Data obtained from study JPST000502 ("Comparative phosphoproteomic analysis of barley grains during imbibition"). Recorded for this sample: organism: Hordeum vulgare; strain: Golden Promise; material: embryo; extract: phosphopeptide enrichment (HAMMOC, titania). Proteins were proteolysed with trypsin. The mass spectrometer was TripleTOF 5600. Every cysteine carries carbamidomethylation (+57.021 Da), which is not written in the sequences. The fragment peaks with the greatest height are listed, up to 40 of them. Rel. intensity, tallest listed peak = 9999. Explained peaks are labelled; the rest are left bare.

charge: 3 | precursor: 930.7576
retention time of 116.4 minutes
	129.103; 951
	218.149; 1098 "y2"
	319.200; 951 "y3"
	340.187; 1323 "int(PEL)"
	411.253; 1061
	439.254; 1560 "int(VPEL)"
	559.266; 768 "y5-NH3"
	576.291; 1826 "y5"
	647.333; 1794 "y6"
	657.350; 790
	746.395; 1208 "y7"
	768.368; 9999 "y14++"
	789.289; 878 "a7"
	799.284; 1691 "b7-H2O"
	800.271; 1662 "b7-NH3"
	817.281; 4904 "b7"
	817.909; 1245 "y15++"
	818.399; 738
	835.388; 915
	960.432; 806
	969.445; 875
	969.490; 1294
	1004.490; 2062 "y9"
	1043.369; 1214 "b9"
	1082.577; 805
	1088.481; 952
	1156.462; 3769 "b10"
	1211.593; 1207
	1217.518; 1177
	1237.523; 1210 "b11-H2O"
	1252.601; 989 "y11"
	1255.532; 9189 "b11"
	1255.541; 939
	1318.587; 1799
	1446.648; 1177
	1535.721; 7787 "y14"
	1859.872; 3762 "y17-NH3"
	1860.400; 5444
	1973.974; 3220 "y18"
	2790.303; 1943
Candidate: EENDDDVPELVPGETFEEVAQETKA, probability 0.90
Modifications: none
Chemical formula: C118H180N28O50
Explained intensity: 74%
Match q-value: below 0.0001